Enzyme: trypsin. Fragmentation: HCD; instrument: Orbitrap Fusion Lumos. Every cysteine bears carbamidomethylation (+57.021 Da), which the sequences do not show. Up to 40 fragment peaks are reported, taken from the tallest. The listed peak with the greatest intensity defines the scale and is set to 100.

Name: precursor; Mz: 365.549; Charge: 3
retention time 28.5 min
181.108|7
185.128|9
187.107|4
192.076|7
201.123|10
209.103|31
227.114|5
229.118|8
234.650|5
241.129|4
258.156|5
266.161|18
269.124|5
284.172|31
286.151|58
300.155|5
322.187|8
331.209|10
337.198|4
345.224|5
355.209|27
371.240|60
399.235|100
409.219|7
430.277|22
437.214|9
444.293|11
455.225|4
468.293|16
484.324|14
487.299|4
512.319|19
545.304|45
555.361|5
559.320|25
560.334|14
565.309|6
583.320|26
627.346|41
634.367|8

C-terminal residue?
Lysine (K)

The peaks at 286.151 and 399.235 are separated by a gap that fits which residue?
The spacing comes out at 113.084. That corresponds to leucine or isoleucine (L/I), residue mass 113.084.

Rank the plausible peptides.
* RELLDLAHK 0.99

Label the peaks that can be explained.
284.17 (y2), 355.21 (y3), 468.29 (y4), 234.65 (y4²⁺), 583.32 (y5), 286.15 (b2), 399.24 (b3), 512.32 (b4), 627.35 (b5), 266.16 (y2-H2O), 337.20 (y3-H2O), 565.31 (y5-H2O), 269.12 (b2-NH3), 258.16 (a2), 371.24 (a3), 484.32 (a4), 181.11 (int(AH-CO)), 185.13 (int(LA)), 201.12 (int(LD-CO)), 209.10 (int(AH)), 229.12 (int(LD)), 300.16 (int(DLA)), 322.19 (int(LAH)), 437.21 (int(DLAH))

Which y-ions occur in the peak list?
y2, y3, y4 and y5.

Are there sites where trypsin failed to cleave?
After R1; 1 in total.

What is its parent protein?
Mmc1 C-terminal domain-containing protein (CTHT_0065250, G0SG69, Chaetomium thermophilum), residues 112 to 120.